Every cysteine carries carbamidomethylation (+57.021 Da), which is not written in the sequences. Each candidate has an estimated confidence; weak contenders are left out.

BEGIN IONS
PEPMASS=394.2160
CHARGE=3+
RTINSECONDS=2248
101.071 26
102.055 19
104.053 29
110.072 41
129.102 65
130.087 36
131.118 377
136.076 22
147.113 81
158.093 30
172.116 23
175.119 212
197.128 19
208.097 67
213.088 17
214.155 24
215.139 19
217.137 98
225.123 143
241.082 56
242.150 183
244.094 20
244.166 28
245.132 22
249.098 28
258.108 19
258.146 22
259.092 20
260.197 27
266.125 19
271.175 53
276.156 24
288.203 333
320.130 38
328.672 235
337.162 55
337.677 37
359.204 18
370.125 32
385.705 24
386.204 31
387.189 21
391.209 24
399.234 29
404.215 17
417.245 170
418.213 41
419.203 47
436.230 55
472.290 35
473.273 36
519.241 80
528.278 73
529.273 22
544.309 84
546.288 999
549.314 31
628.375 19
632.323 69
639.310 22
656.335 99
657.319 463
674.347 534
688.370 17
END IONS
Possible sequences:
1. QHAVILDQEK, 90%
Modified residues: none | Calculated mass: 1179.6248 Da | Matched intensity: 14% | Bond coverage: 8 of 9 | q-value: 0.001 | Neutral mass: 1179.626 Da | Specificity: one end was not made by the enzyme | Order not fixed by the main ion series: Q1-H2
Annotation: y1 (147.113), y2 (276.156), y3 (404.215), y4 (519.241), y5 (632.323), b2 (266.125), b3 (337.162), b4 (436.230), b5 (549.314), y1-H2O (129.102), y1-NH3 (130.087), y2-H2O (258.146), y3-H2O (386.204), y3-NH3 (387.189), b2-NH3 (249.098), b4-NH3 (419.203), a1 (101.071), imm(E) (102.055), imm(H) (110.072)

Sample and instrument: Proteolysis: trypsin. Fragmentation: HCD.